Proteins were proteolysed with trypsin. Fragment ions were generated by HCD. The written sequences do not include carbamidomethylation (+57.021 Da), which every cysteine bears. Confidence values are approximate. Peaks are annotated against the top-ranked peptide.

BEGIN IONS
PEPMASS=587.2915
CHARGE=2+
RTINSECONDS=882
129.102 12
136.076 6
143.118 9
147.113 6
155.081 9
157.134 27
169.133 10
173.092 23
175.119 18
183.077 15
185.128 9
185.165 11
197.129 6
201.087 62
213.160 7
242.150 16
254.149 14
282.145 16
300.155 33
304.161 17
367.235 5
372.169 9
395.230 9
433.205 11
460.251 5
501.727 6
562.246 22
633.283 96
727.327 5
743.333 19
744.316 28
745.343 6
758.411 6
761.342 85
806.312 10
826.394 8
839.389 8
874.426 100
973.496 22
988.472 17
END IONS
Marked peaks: 175.119 -> y1+, 304.161 -> y2+, 433.205 -> y3+, 562.246 -> y4+, 633.283 -> y5+, 761.342 -> y6+, 874.426 -> y7+, 973.496 -> y8+, 201.087 -> b2+, 300.155 -> b3+, 743.333 -> y6-H2O+, 744.316 -> y6-NH3+, 372.169 -> y6-H2O++, 183.077 -> b2-H2O+, 282.145 -> b3-H2O+, 395.230 -> b4-H2O+, 173.092 -> a2+, 185.165 -> VL-CO internal, 213.160 -> VL internal, 242.150 -> LQ internal
Match: EAVLQAEEER (99%)
Modified residues: none
Elemental formula: C48H80N14O20
Calculated monoisotopic mass: 1172.5673 Da
Backbone bonds with an ion: 8 of 9
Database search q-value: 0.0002
Observed mass: 1172.568 Da
Order not shown by the fragments: E1-A2